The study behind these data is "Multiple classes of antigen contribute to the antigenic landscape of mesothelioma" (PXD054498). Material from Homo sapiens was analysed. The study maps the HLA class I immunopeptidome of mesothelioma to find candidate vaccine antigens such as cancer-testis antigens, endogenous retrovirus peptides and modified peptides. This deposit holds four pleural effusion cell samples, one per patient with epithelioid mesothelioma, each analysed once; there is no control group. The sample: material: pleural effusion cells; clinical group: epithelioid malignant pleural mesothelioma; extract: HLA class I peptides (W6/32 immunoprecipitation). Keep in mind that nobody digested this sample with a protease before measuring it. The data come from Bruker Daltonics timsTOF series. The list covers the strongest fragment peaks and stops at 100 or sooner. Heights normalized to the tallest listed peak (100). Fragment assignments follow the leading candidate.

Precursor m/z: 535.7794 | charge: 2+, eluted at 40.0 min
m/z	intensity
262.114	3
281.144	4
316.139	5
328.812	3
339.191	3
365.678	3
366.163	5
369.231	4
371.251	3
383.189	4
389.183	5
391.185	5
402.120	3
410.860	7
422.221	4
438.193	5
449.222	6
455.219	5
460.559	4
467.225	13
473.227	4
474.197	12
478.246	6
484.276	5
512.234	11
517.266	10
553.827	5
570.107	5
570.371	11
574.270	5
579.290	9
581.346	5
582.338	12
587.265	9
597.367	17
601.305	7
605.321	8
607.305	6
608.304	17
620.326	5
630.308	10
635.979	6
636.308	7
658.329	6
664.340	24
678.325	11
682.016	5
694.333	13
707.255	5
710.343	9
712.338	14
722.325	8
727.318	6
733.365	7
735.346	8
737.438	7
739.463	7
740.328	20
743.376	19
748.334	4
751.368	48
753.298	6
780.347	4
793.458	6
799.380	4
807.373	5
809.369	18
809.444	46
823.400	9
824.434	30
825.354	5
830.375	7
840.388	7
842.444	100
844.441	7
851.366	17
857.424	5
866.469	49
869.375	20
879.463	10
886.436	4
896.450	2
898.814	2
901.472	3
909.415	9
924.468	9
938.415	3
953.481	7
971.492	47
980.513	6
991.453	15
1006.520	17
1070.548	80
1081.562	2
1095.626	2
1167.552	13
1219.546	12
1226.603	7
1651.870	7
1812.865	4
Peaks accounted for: y2+ = 262.114 | y4+ = 474.197 | y5+ = 587.265 | y6+ = 743.376 | y7+ = 842.444 | y8+ = 971.492 | b4+ = 484.276 | b5+ = 597.367 | b7+ = 809.444 | b8+ = 866.469 | y7-H2O+ = 824.434 | y8-H2O+ = 953.481 | b6-NH3++ = 339.191 | parent+ = 1070.548 | internal-LPDG = 383.189
Peptide call: VEVRLPDGW
Certainty: very high, 99%
Molecular formula: C49H75N13O14 | Calculated monoisotopic mass: 1069.5556 Da | Precursor mass error: -10.6 ppm | Cleavages seen: 7 of 8 | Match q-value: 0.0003 | Residues the ladder does not order: P6-D7